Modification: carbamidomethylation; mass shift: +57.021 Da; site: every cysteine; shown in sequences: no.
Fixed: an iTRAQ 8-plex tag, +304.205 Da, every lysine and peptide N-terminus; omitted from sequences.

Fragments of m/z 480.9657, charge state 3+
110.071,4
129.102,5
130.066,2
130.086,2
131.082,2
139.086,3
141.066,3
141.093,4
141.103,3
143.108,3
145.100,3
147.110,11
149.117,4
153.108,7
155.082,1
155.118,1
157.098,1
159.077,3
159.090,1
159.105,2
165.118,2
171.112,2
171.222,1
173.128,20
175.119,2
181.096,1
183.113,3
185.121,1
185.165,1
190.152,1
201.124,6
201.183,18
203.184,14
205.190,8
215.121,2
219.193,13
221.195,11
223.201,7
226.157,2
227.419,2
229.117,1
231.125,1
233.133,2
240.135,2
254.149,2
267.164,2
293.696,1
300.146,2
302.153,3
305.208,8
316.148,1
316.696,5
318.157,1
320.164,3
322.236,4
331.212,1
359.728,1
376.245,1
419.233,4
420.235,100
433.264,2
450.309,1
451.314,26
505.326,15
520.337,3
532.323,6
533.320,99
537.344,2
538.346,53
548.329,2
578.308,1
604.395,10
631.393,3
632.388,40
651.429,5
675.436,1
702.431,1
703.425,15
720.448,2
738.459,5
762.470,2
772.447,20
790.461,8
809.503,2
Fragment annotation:
  451.314 y1
  538.346 y2
  651.429 y3
  738.459 y4
  809.503 y5
  420.235 b1
  533.320 b2
  632.388 b3
  703.425 b4
  790.461 b5
  520.337 y2-H2O
  720.448 y4-H2O
  772.447 b5-H2O
  505.326 a2
  604.395 a3
  131.082 int AS-CO
  141.066 int AS-H2O
  159.077 int AS
  171.112 int VA
  173.128 int SL-CO
  183.113 int SL-H2O
  201.124 int SL
Peptide call: DLVASLSK - confident
Elemental formula: C50[13C]14H113N15[15N]2O19
Monoisotopic mass: 1439.8809 Da
Error: -3.9 ppm
Bond coverage: 7 of 7
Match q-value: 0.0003
Precursor neutral mass: 1439.875 Da
Residues the ladder does not order: none

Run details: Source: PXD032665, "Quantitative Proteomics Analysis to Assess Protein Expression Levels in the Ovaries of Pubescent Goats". Sampled organism(s): Capra hircus. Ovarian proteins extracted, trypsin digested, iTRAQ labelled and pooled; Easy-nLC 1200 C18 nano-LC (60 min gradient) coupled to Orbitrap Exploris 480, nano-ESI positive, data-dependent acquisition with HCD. Sample conditions: strain: Anhui white goat; material: ovary; itraq mix: prepubertal and pubertal ovaries. The proteins were cleaved with trypsin.